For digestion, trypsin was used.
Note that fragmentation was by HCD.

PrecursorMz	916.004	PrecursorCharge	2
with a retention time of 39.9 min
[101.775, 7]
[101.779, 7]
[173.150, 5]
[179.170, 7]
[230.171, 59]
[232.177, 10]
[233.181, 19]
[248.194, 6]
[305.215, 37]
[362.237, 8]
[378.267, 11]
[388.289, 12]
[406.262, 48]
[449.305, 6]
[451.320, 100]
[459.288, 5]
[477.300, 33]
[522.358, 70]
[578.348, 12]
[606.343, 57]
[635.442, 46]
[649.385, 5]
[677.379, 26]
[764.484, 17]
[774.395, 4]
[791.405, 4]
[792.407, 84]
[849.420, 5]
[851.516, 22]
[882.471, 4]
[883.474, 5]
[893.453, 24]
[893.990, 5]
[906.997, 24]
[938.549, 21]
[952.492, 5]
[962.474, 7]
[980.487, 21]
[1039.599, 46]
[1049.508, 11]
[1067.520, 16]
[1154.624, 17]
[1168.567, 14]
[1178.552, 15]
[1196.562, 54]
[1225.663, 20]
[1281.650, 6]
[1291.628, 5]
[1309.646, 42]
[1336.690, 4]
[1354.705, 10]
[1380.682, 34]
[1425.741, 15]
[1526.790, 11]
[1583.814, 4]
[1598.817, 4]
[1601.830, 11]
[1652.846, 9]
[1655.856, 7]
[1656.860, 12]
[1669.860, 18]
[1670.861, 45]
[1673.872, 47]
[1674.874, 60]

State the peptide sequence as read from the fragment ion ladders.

In neutral form, the 2+ precursor at m/z 916.004 has a mass of 1829.993 Da.

y fragments, read from the C-terminus, starting with one water and one proton (19.018):
y1 451.320: +432.302 = K(+304.21)
y2 522.358: +71.038 = A
y3 635.442: +113.084 = L/I
y4 764.484: +129.042 = E
y5 851.516: +87.032 = S
y6 938.549: +87.033 = S
y7 1039.599: +101.050 = T
y8 1154.624: +115.025 = D
y9 1225.663: +71.039 = A
y10 1354.705: +129.042 = E
y11 1425.741: +71.036 = A
Subtract the last y ion from the whole peptide (MH+): 405.26 = T with the terminal +304.21

From a start of one proton (1.007), the b ions read from the N-terminal end:
b1 406.262: +405.255 = T with the terminal +304.21
b2 477.300: +71.038 = A
b3 606.343: +129.043 = E
b4 677.379: +71.036 = A
b5 792.407: +115.028 = D
b6 893.453: +101.046 = T
b7 980.487: +87.034 = S
b8 1067.520: +87.033 = S
b9 1196.562: +129.042 = E
b10 1309.646: +113.084 = L/I
b11 1380.682: +71.036 = A
Delta mass, final b ion to full peptide (MH+ minus water): 432.31 = K(+304.21)

The spectrum matches [TMTpro]-TAEADTSSELAK[TMTpro], whose calculated mass is 1829.987 Da. These steps cannot tell L from I.

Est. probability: 0.99
Fragment ions: 451.32 = y1 | 522.36 = y2 | 635.44 = y3 | 764.48 = y4 | 851.52 = y5 | 938.55 = y6 | 1039.60 = y7 | 1154.62 = y8 | 1225.66 = y9 | 1354.71 = y10 | 1425.74 = y11 | 406.26 = b1 | 477.30 = b2 | 606.34 = b3 | 677.38 = b4 | 792.41 = b5 | 893.45 = b6 | 980.49 = b7 | 1067.52 = b8 | 1196.56 = b9 | 1309.65 = b10 | 1380.68 = b11 | 1336.69 = y10-H2O | 459.29 = b2-H2O | 774.40 = b5-H2O | 962.47 = b7-H2O | 1049.51 = b8-H2O | 1178.55 = b9-H2O | 1291.63 = b10-H2O | 378.27 = a1 | 449.31 = a2 | 578.35 = a3 | 649.39 = a4 | 952.49 = a7 | 1168.57 = a9 | 1281.65 = a10 | 907.00 = precursor-H2O++ | 305.22 = whole tag